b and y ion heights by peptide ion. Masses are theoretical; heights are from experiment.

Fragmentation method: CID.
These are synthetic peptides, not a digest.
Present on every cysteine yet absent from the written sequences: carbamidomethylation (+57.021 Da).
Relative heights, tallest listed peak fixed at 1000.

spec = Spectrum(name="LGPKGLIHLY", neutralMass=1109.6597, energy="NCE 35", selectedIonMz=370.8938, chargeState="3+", peak_mz=np.array([171.113, 182.081, 198.634, 227.145, 268.166, 273.158, 283.687, 295.165, 358.211, 396.261, 408.758, 432.224, 453.282, 465.300, 470.784, 499.295, 545.308, 566.366, 679.450, 715.414]), intensity=np.array([190, 150, 20, 20, 10, 40, 50, 90, 20, 20, 300, 60, 20, 160, 870, 1000, 140, 40, 20, 20]), label=["b2", "y1", "b4++", "b5++", "b3", "y4++", "b6++", "y2", "y6++", "b4", "b8++", "y3", "b5", "b9++", "y8++", "y9++", "y4", "b6", "b7", "y6"])

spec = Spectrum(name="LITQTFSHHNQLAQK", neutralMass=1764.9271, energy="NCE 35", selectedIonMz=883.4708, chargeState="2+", peak_mz=np.array([275.171, 328.223, 346.208, 419.730, 456.282, 459.293, 531.776, 533.277, 557.329, 587.351, 590.299, 654.328, 655.834, 701.394, 704.398, 710.870, 746.389, 770.387, 791.430, 810.418, 826.929, 838.453, 928.489, 975.512, 1062.544, 1065.548, 1179.591, 1209.612, 1307.649, 1310.660, 1420.733, 1491.770, 1539.766, 1619.829]), intensity=np.array([22, 43, 152, 43, 22, 239, 43, 43, 65, 152, 65, 370, 174, 391, 109, 543, 891, 1000, 87, 804, 43, 652, 217, 478, 522, 283, 283, 283, 283, 283, 457, 457, 65, 43]), label=["y2", "b3", "y3", "y7++", "b4", "y4", "y9++", "b9++", "b5", "y5", "b10++", "b11++", "y11++", "y6", "b6", "b12++", "b13++", "y13++", "b7", "b14++", "y14++", "y7", "b8", "y8", "y9", "b9", "b10", "y10", "b11", "y11", "b12", "b13", "y13", "b14"])

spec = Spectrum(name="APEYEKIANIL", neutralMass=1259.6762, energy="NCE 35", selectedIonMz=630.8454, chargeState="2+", peak_mz=np.array([245.186, 298.140, 336.226, 359.229, 400.747, 416.216, 430.266, 451.735, 461.203, 482.279, 508.756, 543.350, 546.800, 565.298, 590.246, 595.327, 671.445, 718.341, 800.488, 831.425, 902.462, 963.551, 1016.505, 1092.594, 1129.589]), intensity=np.array([80, 130, 10, 60, 20, 30, 50, 40, 140, 30, 140, 200, 70, 650, 450, 1000, 250, 120, 250, 290, 380, 340, 460, 220, 110]), label=["y2", "b3", "y6++", "y3", "y7++", "b7++", "y4", "b8++", "b4", "y8++", "b9++", "y5", "y9++", "b10++", "b5", "y10++", "y6", "b6", "y7", "b7", "b8", "y8", "b9", "y9", "b10"])

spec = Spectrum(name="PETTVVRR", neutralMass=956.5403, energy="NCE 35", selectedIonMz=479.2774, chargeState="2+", peak_mz=np.array([175.119, 227.103, 315.706, 328.150, 331.220, 366.230, 392.222, 429.198, 430.288, 528.266, 529.357, 627.335, 630.405, 731.452, 783.436, 860.495]), intensity=np.array([280, 140, 50, 50, 20, 1000, 30, 70, 230, 20, 50, 20, 60, 110, 230, 10]), label=["y1", "b2", "y5++", "b3", "y2", "y6++", "b7++", "b4", "y3", "b5", "y4", "b6", "y5", "y6", "b7", "y7"])

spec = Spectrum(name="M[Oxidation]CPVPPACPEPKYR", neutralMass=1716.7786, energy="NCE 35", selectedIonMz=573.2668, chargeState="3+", peak_mz=np.array([308.073, 395.216, 405.126, 475.232, 504.194, 559.277, 563.330, 601.247, 607.803, 657.337, 705.864, 769.337, 785.879, 789.425, 929.368]), intensity=np.array([190, 30, 30, 20, 80, 20, 90, 10, 530, 30, 1000, 30, 30, 50, 10]), label=["b2", "y6++", "b3", "y7++", "b4", "y9++", "y4", "b5", "y10++", "y11++", "y12++", "b7", "y13++", "y6", "b8"])

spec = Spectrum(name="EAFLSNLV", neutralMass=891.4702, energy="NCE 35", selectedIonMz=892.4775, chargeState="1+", peak_mz=np.array([348.155, 432.245, 461.239, 545.329, 548.271, 662.314, 692.398, 775.398]), intensity=np.array([20, 40, 40, 60, 30, 110, 100, 1000]), label=["b3", "y4", "b4", "y5", "b5", "b6", "y6", "b7"])

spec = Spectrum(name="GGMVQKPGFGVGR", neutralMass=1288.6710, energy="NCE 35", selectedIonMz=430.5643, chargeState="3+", peak_mz=np.array([232.140, 246.091, 268.153, 345.159, 388.230, 409.238, 473.218, 522.801, 588.321, 601.313, 689.373]), intensity=np.array([10, 120, 10, 240, 50, 180, 1000, 550, 50, 10, 30]), label=["y2", "b3", "y5++", "b4", "y4", "y8++", "b5", "y10++", "y11++", "b6", "y7"])

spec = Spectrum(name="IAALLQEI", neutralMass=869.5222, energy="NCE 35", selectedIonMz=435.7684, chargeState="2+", peak_mz=np.array([132.102, 185.128, 256.166, 261.145, 369.250, 389.203, 502.287, 610.392, 615.371, 686.408, 739.435, 757.445]), intensity=np.array([173, 413, 267, 160, 400, 80, 413, 307, 440, 1000, 894, 40]), label=["y1", "b2", "b3", "y2", "b4", "y3", "y4", "b6", "y5", "y6", "b7", "y7"])

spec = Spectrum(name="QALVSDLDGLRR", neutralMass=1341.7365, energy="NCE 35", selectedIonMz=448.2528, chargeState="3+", peak_mz=np.array([251.166, 365.222, 422.735, 466.251, 515.786, 572.328]), intensity=np.array([56, 139, 83, 1000, 139, 139]), label=["y4++", "y6++", "y7++", "y8++", "y9++", "y10++"])

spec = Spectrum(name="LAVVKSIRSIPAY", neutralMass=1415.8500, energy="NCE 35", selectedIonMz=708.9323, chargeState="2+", peak_mz=np.array([253.118, 284.197, 350.171, 383.265, 463.255, 477.808, 511.360, 517.803, 534.350, 567.338, 582.877, 598.392, 616.872, 618.395, 652.390, 819.472, 867.577, 906.504, 954.609, 1034.599, 1067.693, 1133.668, 1232.736]), intensity=np.array([20, 100, 350, 50, 20, 10, 20, 60, 40, 80, 40, 30, 140, 210, 60, 100, 50, 500, 50, 290, 1000, 110, 20]), label=["y2", "b3", "y3", "b4", "y4", "b9++", "b5", "y9++", "b10++", "y10++", "b11++", "b6", "y11++", "b12++", "y12++", "y7", "b8", "y8", "b9", "y9", "b10", "y10", "y11"])